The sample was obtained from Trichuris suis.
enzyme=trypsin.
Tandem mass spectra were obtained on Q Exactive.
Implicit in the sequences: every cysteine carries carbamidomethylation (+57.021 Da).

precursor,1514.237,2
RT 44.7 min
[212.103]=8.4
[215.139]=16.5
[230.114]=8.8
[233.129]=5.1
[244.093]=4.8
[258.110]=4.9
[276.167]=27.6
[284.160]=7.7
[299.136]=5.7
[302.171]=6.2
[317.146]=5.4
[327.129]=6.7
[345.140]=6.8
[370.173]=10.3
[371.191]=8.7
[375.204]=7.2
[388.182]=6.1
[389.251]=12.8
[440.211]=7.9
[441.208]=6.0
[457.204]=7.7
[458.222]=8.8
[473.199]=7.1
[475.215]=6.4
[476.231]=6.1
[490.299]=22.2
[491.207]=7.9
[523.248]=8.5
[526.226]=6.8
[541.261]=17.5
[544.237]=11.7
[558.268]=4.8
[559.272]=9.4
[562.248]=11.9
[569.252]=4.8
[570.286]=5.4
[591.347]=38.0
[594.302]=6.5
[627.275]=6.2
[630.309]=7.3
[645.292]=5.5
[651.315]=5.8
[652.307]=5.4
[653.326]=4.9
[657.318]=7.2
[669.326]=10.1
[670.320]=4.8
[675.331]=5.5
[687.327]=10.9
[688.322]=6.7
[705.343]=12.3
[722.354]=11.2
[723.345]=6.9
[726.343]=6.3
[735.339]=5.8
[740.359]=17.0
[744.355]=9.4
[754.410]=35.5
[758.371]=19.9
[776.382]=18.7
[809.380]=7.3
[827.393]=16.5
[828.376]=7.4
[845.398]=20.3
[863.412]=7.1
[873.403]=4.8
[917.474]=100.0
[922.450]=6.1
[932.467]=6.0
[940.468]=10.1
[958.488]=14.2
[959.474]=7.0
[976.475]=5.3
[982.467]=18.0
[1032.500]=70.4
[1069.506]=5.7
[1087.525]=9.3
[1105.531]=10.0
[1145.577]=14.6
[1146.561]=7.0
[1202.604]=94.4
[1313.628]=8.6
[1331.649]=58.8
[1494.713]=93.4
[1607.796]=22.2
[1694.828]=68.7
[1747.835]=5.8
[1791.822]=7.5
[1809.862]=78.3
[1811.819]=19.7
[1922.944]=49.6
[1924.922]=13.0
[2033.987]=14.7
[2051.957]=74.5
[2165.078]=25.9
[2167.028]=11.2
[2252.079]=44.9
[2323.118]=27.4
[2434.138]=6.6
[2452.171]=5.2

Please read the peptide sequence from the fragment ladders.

Neutral mass 3026.459 Da (precursor m/z 1514.237, 2+).

From a start of water plus a proton (19.018), the y ions read from the C-terminal end:
y2 276.167: +257.149 = a gap consistent with E + K, or R + T
y3 389.251: +113.084 = L/I
y4 490.299: +101.048 = T
y5 591.347: +101.048 = T
y6 754.410: +163.063 = Y
y7 917.474: +163.064 = Y
y8 1032.500: +115.026 = D
y9 1145.577: +113.077 = L/I
y10 1202.604: +57.027 = G
y11 1331.649: +129.045 = E
y12 1494.713: +163.064 = Y
y13 1607.796: +113.083 = L/I
y14 1694.828: +87.032 = S
y15 1809.862: +115.034 = D
y16 1922.944: +113.082 = L/I
y18 2165.078: +242.134 = a gap consistent with E + L/I, or K + N
Difference between MH+ and the last y ion: 862.39 = a stretch of undetermined residues

Take a proton (1.007) as the start and read the b series from the N-terminus:
b2 215.139: +214.132 = a gap consistent with L/I + T
b3 302.171: +87.032 = S
b5 476.231: +174.060 = possibly S + S
b7 705.343: +229.112 = a gap consistent with Q + T
b8 776.382: +71.039 = A
b9 863.412: +87.030 = S
b11 1105.531: +242.119 = a gap consistent with E + L/I, or K + N, or N + Q

Partial sequence: [214.132 Da]S[174.060 Da][229.112 Da]AS[242.119 Da]LDSLYEGLDYYTTL[257.149 Da]. L = Leu or Ile.

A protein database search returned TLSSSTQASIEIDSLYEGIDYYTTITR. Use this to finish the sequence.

214.132: TL, 214.132 by calculation
174.060: SS, 174.064 by calculation
229.112: TQ, 229.106 by calculation
242.119: IE, 242.127 by calculation
257.149: TR, 257.149 by calculation
The whole peptide comes to 3026.461 Da, against 3026.459 measured.

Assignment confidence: 99%
Marked peaks: 917.47 y7, 1202.60 y10, 1494.71 y12, 1809.86 y15, 1032.50 y8, 1694.83 y14, 1331.65 y11, 1922.94 y16, 2252.08 y19, 591.35 y5, 754.41 y6, 276.17 y2, 2323.12 y20, 2165.08 y18, 490.30 y4, 1607.80 y13, 845.40 b9-H2O, 758.37 b8-H2O, 776.38 b8, 215.14 b2, 2033.99 y17-H2O, 1145.58 y9, 958.49 b10-H2O, 389.25 y3, 705.34 b7, 687.33 b7-H2O, 1105.53 b11, 559.27 b6-H2O, 1087.53 b11-H2O, 230.11 internal TQ, 458.22 b5-H2O, 371.19 b4-H2O, 1313.63 y11-H2O, 212.10 internal TQ-H2O, 284.16 b3-H2O, 863.41 b9, 959.47 b10-NH3, 688.32 b7-NH3, 302.17 b3, 388.18 internal STQA, 476.23 b5, 299.14 internal STQ-H2O, 317.15 internal STQ